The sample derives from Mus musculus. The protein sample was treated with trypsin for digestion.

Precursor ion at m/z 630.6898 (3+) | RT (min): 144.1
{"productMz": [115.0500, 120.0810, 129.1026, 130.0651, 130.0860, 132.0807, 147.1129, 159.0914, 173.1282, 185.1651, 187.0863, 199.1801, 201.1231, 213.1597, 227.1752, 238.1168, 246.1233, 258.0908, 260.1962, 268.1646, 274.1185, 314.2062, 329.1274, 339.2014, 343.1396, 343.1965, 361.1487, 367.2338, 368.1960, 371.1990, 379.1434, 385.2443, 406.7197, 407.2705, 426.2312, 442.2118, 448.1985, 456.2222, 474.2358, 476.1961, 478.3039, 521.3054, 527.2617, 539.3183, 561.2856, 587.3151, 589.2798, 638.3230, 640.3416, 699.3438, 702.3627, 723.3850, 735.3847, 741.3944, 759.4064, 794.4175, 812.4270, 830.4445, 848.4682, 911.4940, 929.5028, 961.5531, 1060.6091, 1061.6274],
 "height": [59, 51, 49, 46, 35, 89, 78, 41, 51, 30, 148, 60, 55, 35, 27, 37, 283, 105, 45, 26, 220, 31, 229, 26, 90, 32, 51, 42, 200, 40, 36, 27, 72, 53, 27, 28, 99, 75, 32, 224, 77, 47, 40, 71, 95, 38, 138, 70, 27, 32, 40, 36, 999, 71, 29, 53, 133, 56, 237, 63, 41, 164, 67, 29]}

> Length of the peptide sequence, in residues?
Its length is 17 residues.

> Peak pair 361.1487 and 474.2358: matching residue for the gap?
Observed difference: 113.0871. Matching residue: leucine or isoleucine (L/I). Residue mass: 113.0841.

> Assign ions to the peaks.
y1 +K = 147.1129 | y2 +L = 260.1962 | y3 +F = 407.2705 | y4 +A = 478.3039 | y5 +C(+57.02) = 638.3230 | y6 +P = 735.3847 | y6(2+) = 368.1960 | y7 +L = 848.4682 | y8 +L = 961.5531 | y9 +V = 1060.6091 | b2 +SW = 274.1185 | b3 +S = 361.1487 | b4 +I = 474.2358 | b5 +I = 587.3151 | b7 +AT = 759.4064 | b8 +A = 830.4445 | b9 +V = 929.5028 | y1-H2O = 129.1026 | y1-NH3 = 130.0860 | b3-H2O = 343.1396 | b4-H2O = 456.2222 | b6-H2O = 640.3416 | b7-H2O = 741.3944 | b8-H2O = 812.4270 | b9-H2O = 911.4940 | a2 = 246.1233 | SI-CO internal = 173.1282 | VL-CO internal = 185.1651 | II-CO internal = 199.1801 | SI internal = 201.1231 | VL internal = 213.1597 | II internal = 227.1752 | PC(+57.02) internal = 258.0908 | SII internal = 314.2062 | PC(+57.02)A internal = 329.1274 | ATAV internal = 343.1965 | C(+57.02)AF internal = 379.1434 | SIIA internal = 385.2443 | LPC(+57.02)A internal = 442.2118 | PC(+57.02)AF internal = 476.1961 | PC(+57.02)AFL internal = 589.2798 | immonium F = 120.0810 | immonium W = 159.0914

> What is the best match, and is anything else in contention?
1. SWSIIATAVLLPC(+57.02)AFLK (prob. 99%)

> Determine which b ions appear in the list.
b2, b3, b4, b5, b7, b8 and b9.